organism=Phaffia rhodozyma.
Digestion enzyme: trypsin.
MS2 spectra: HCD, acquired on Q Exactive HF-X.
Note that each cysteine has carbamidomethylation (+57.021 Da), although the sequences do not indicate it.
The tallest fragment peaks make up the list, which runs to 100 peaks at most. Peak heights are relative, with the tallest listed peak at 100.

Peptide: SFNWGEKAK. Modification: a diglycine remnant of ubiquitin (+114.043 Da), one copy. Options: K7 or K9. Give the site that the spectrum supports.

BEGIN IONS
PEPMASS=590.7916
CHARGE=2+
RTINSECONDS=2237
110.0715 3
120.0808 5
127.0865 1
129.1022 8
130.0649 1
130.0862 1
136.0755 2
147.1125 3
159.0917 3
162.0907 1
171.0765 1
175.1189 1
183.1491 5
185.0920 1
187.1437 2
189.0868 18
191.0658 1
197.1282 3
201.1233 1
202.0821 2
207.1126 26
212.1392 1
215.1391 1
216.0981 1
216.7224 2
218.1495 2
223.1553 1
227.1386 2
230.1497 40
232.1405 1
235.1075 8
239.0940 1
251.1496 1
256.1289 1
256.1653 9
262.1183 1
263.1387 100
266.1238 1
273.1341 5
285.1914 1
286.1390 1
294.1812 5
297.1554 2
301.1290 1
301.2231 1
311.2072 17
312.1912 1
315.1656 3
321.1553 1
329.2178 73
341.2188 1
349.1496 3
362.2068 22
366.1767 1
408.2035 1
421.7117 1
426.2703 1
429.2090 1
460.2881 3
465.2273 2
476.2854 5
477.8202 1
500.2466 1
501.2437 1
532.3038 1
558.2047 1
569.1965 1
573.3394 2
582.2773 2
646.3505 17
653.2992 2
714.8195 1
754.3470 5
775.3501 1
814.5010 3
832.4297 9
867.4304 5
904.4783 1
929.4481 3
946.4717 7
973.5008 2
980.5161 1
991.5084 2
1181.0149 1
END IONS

The site turns out to be K7: SFNWGEK[+114.0429]AK. The assignment to K7 agrees with y1 at 147.1125 and y2 at 218.1495, while the assignment to K9 does not.

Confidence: 0.99
Fragment ions: a2 (207.11) | y5 (646.35) | y6 (832.43) | b2 (235.11) | y1-H2O (129.10) | y7 (946.47) | imm(F) (120.08) | y3 (460.29) | y1 (147.11) | y5-NH3 2+ (315.17) | b3 (349.15) | y7-NH3 (929.45) | imm(W) (159.09) | precursor-NH3 2+ (582.28) | y7-NH3 2+ (465.23) | y2 (218.15) | y2-NH3 (201.12) | y6-NH3 2+ (408.20) | int. GEK[+114.0429] (429.21) | int. GEK[+114.0429]A (500.25) | a3 (321.16) | y1-NH3 (130.09)